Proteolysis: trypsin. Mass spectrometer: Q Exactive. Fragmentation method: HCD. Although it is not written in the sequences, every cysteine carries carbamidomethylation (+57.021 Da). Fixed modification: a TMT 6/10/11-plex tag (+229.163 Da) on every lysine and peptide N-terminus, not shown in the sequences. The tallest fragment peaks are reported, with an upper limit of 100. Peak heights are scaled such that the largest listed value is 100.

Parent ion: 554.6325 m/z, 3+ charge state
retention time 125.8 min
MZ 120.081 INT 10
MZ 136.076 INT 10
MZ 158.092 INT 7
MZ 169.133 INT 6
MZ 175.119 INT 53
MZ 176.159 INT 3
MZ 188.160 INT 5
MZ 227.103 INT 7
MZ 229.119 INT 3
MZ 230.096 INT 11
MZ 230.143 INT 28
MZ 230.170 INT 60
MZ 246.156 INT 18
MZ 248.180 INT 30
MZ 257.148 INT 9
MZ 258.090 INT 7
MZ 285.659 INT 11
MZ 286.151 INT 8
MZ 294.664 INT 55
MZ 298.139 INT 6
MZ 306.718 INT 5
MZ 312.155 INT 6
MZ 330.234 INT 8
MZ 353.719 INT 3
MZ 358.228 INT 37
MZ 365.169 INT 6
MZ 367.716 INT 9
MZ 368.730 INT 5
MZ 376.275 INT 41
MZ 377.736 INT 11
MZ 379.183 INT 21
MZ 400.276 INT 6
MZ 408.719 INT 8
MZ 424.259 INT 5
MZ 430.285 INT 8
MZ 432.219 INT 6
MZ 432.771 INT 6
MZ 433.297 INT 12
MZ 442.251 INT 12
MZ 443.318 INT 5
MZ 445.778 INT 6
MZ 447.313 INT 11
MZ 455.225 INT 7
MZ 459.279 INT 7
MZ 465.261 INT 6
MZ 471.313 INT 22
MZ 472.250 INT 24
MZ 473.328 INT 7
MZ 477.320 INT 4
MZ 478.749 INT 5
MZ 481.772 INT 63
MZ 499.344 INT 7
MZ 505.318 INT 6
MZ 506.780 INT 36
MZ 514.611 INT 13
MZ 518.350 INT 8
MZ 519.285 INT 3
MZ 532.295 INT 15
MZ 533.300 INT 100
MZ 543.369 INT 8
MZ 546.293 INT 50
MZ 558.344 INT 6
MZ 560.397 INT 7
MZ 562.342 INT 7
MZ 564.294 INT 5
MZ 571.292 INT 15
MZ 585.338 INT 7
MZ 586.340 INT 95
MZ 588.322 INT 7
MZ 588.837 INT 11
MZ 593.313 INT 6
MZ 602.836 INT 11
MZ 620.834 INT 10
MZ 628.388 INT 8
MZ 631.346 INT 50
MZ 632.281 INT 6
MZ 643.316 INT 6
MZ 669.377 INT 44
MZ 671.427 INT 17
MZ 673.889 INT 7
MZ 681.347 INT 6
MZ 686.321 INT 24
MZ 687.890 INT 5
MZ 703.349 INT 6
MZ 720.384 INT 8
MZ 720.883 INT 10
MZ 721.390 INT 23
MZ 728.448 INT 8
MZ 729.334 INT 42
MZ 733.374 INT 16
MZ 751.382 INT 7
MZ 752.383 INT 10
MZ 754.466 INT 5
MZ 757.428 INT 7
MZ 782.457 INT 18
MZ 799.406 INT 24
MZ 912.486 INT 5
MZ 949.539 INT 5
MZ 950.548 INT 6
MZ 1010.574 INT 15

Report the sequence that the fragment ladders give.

Precursor neutral mass is 1660.876 Da (m/z 554.6325, charge state 3+).

y-ion ladder, read starting at the C-terminus, from H2O plus a proton (19.018):
y1 175.119: +156.101 = R
y3 459.279: +284.160 = possibly Q + R (order not shown)
y4 588.322: +129.043 = E
y5 703.349: +115.027 = D
Last y ion to whole peptide (MH+): 958.53 = an unread stretch

b series, read from the N-terminus, beginning at a proton (1.007):
b1 358.228: +357.221 = Q with the terminal +229.16
b2 471.313: +113.085 = L/I
b3 586.340: +115.027 = D
b4 733.374: +147.034 = M(+15.99)

Given the precursor mass, the b ion at 733.374 and the y ion at 703.349 break bonds that are 226.17 apart: possibly L/I + L/I

Sequence with mass gaps: QLDM(ox)<gap 226.17>DE<gap 284.160>R. L is written for L/I.

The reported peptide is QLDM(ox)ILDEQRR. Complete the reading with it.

226.17 Da is IL, whose residues add up to 226.168.
284.160 Da is QR, whose residues add up to 284.160.
Calculated mass 1660.877 Da; observed 1660.876 Da.

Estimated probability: 99%
Annotation:
| m/z | ion |
|---|---|
| 158.092 | y1-NH3+ |
| 175.119 | y1+ |
| 230.143 | y3++ |
| 230.170 | tag ion |
| 285.659 | y4-H2O++ |
| 286.151 | y4-NH3++ |
| 294.664 | y4++ |
| 330.234 | a1+ |
| 358.228 | b1+ |
| 408.719 | y6++ |
| 442.251 | y3-NH3+ |
| 443.318 | a2+ |
| 459.279 | y3+ |
| 465.261 | y7++ |
| 471.313 | b2+ |
| 533.300 | precursor-CH4SO+++ |
| 558.344 | a3+ |
| 571.292 | y4-NH3+ |
| 586.340 | b3+ |
| 588.322 | y4+ |
| 669.377 | b4-CH4SO+ |
| 686.321 | y5-NH3+ |
| 703.349 | y5+ |
| 733.374 | b4+ |
| 782.457 | b5-CH4SO+ |
| 799.406 | y6-NH3+ |
| 912.486 | y7-NH3+ |
| 1010.574 | b7-CH4SO+ |